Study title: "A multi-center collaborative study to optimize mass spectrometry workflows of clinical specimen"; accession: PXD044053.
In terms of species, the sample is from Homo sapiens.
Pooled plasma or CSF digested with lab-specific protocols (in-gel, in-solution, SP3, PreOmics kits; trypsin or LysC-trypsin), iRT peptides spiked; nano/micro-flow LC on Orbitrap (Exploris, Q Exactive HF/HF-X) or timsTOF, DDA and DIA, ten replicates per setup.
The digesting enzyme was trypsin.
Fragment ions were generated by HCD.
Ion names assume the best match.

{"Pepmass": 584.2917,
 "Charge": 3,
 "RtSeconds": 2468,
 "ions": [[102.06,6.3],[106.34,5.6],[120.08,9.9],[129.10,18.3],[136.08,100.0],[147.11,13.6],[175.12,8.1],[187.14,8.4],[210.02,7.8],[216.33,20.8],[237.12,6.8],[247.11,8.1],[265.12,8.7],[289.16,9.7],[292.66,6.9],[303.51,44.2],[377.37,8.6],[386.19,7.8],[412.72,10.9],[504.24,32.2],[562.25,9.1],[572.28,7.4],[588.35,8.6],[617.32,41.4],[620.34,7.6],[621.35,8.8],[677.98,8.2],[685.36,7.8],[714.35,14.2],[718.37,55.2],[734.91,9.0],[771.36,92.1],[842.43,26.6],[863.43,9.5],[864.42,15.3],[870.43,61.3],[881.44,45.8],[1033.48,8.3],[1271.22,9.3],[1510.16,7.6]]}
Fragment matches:
m/z 147.11: y1 +K
m/z 504.24: y4 +NNE
m/z 617.32: y5 +L
m/z 718.37: y6 +T
m/z 881.44: y7 +Y
m/z 714.35: b6
m/z 771.36: b7 +G
m/z 386.19: b7++
m/z 870.43: b8 +V
m/z 1033.48: b9 +Y
m/z 129.10: y1-H2O
m/z 863.43: y7-H2O
m/z 864.42: y7-NH3
m/z 842.43: a8
m/z 237.12: internal YT-CO
m/z 247.11: internal YT-H2O
m/z 265.12: internal YT
m/z 102.06: immonium E
m/z 136.08: immonium Y
Match: (ac)-LRTEGDGVYTLNNEK (65%)
Observed mass: 1749.853 Da